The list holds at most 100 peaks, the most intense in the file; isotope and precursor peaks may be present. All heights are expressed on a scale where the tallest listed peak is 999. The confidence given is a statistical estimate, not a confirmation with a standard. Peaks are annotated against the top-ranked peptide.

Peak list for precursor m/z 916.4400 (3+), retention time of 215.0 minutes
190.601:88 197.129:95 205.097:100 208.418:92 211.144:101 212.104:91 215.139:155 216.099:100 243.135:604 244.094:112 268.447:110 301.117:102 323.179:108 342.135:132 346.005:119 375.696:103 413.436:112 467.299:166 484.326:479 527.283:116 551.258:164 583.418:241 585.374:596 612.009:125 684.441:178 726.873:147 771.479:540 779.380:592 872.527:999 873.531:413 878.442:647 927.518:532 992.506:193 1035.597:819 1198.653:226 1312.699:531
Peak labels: 484.326 -> y4, 585.374 -> y5 +T, 684.441 -> y6 +V, 771.479 -> y7 +S, 872.527 -> y8 +T, 1035.597 -> y9 +Y, 1198.653 -> y10 +Y, 1312.699 -> y11 +N, 243.135 -> b2 +IE, 467.299 -> y4-17, 215.139 -> a2, 197.129 -> int. PV, 216.099 -> int. NT, 873.531 -> y8 13C
Match: IEMNTEEAAN[+0.9840]TMVNYYTSVTPVLR
Chance of being right: 45%
Lower-ranked matches: IEMN[+0.9840]TEEAANTMVNYYTSVTPVLR (45%); anything else (10%)
Neutral mass: 2746.298 Da

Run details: The sample originates from Homo sapiens. Recorded for this sample: material: colon mucosa biopsy (sigmoid); clinical group: healthy control; method: nanoLC C18, Q Exactive Plus, positive DDA, label-free. Dissociation method: HCD.